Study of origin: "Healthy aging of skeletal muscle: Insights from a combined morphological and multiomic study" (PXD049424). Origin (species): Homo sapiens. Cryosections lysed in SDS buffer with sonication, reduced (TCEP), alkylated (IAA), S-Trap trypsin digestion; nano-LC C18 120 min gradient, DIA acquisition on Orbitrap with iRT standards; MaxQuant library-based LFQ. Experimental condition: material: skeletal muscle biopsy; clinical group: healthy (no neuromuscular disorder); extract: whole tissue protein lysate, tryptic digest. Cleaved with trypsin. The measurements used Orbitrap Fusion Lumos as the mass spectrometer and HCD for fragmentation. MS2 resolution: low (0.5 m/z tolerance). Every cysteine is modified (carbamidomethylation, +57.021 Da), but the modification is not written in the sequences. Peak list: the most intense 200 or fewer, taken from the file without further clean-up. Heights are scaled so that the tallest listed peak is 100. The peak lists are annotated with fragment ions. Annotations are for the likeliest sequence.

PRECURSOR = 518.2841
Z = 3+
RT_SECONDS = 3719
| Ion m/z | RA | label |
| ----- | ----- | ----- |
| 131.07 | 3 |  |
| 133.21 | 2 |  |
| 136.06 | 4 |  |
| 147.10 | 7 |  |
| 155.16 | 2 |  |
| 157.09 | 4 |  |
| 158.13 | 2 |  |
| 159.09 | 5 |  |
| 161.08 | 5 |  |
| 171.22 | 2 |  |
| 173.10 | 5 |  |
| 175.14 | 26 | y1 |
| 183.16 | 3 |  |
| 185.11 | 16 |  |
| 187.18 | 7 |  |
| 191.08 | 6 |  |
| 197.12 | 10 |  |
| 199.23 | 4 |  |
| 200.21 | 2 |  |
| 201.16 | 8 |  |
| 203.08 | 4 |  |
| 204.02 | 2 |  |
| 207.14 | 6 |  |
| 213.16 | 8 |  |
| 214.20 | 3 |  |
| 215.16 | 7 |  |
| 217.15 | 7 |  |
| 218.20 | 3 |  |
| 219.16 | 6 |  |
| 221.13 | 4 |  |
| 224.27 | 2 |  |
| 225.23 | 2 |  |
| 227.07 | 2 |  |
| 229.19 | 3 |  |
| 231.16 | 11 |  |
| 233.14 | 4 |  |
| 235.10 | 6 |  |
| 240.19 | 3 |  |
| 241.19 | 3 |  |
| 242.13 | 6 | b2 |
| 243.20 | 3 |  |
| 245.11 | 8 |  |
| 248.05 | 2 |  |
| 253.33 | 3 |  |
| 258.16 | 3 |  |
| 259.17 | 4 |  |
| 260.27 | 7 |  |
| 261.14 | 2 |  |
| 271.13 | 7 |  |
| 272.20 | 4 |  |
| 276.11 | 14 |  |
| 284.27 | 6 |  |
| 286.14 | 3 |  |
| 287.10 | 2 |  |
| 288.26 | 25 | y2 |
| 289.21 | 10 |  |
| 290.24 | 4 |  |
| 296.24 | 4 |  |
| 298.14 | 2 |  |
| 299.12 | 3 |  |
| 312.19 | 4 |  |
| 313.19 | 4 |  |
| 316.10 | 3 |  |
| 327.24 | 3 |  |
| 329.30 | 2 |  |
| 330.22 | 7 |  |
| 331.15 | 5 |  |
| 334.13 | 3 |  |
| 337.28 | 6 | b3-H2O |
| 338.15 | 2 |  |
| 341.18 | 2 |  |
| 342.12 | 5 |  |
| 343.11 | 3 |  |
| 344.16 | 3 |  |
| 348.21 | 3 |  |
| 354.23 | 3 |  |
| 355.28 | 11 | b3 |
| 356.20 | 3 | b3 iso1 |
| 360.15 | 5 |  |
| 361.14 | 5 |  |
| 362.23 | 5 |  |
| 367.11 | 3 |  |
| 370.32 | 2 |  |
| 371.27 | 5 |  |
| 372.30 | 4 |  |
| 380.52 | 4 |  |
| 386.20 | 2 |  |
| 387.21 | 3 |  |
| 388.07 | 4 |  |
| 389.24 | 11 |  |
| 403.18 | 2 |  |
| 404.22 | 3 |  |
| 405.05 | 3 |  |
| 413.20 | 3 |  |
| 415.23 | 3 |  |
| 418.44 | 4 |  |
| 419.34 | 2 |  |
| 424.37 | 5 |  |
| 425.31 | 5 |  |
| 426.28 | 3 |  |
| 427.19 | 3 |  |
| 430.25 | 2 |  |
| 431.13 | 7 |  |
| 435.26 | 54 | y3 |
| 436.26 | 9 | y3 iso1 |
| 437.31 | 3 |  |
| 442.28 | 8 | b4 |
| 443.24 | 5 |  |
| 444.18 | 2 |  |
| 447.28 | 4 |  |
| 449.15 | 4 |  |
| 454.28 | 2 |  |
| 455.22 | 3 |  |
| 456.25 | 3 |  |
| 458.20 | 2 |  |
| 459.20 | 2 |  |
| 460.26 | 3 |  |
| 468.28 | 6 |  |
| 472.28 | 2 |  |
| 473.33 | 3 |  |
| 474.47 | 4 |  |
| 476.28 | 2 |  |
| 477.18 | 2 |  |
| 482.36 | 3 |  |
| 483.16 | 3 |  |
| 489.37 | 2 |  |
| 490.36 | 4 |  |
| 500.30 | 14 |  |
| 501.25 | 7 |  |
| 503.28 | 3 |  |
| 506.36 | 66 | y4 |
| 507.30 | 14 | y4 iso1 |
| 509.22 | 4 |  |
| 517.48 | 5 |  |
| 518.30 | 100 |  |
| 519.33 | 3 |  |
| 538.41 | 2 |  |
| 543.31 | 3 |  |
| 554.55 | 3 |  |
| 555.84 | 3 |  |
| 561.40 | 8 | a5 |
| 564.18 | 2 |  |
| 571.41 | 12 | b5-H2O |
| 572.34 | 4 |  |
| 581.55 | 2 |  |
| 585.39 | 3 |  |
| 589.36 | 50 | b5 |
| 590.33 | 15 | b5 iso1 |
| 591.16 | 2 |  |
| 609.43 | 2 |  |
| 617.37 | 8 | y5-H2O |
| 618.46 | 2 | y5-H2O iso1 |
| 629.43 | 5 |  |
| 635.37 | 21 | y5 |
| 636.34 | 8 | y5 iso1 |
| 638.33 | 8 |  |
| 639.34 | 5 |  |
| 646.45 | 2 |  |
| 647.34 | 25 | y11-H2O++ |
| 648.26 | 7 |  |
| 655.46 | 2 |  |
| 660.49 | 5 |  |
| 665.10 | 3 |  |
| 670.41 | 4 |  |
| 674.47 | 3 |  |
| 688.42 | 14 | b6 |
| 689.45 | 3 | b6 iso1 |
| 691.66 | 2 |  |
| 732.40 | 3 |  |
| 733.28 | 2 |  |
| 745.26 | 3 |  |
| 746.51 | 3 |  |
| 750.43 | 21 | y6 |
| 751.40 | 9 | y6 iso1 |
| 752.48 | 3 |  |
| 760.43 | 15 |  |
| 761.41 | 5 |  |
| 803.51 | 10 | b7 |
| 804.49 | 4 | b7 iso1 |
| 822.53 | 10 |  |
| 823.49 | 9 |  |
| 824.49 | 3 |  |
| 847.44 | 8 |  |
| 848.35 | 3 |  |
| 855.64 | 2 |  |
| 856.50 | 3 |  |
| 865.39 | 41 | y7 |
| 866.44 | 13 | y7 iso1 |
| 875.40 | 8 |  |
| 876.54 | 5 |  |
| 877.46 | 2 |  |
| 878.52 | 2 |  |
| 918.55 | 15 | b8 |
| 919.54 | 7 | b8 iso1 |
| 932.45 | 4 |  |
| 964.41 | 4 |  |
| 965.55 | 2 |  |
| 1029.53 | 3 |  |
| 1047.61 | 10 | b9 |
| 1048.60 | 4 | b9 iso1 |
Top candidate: KLLSFVDDEAFIR 0.99
Elemental formula: C72H113N17O21 | Theoretical neutral mass: 1551.8297 Da | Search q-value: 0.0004 | Protein match: Glycogen phosphorylase, muscle form (PYGM, P11217) | Location: 521-533 | Organism: Homo sapiens | Residues whose order the peaks leave open: K1-L2